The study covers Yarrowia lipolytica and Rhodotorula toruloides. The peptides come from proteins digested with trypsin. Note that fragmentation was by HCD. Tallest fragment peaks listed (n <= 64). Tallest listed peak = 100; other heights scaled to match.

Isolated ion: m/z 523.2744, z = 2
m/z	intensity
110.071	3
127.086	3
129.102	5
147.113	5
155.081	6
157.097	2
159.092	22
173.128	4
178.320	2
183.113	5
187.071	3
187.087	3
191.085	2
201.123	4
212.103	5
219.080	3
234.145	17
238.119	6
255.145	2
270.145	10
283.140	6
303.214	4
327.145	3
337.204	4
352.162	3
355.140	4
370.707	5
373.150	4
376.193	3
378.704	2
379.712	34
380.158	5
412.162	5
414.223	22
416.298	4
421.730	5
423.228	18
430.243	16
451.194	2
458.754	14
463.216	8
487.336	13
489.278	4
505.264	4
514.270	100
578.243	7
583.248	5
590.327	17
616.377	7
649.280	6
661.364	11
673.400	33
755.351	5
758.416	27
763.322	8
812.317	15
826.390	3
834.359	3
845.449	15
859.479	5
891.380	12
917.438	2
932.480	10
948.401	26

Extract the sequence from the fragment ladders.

The precursor's neutral mass is 1044.534 Da, given m/z 523.2744 and charge 2+.

y series from the C-terminal end, starting value H2O + H+ (19.018):
y1 147.113: +128.095 = K
y2 303.214: +156.101 = R
y3 416.298: +113.084 = L/I
y4 487.336: +71.038 = A
y5 616.377: +129.041 = E
y6 673.400: +57.023 = G
y7 859.479: +186.079 = W
From: last y ion; to: whole peptide (MH+); difference: 186.06 = a gap (could be W, or A + D, or E + G, in either order)

b series (read from the N-terminus; start 1.007, a proton):
b 187.071: +186.064 = a gap (could be W, or A + D, or E + G, in either order)
b 373.150: +186.079 = W

Partial sequence: <gap 186.064>WGEALRK. L = Leu or Ile.

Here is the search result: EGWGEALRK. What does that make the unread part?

The gap of 186.064 is EG, calculated 186.064.
Its calculated mass is 1044.535 Da, and the precursor gives 1044.534.

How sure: 99%
Peaks accounted for: 147.113 y_1 +K, 303.214 y_2 +R, 416.298 y_3 +L, 487.336 y_4 +A, 616.377 y_5 +E, 673.400 y_6 +G, 337.204 y_6 2+, 859.479 y_7 +W, 430.243 y_7 2+, 458.754 y_8 2+ +G, 187.071 b_2 +EG, 373.150 b_3 +W, 129.102 y_1-H2O, 421.730 y_7-NH3 2+, 355.140 b_3-H2O, 412.162 b_4-H2O, 514.270 precursor-H2O 2+, 159.092 immonium W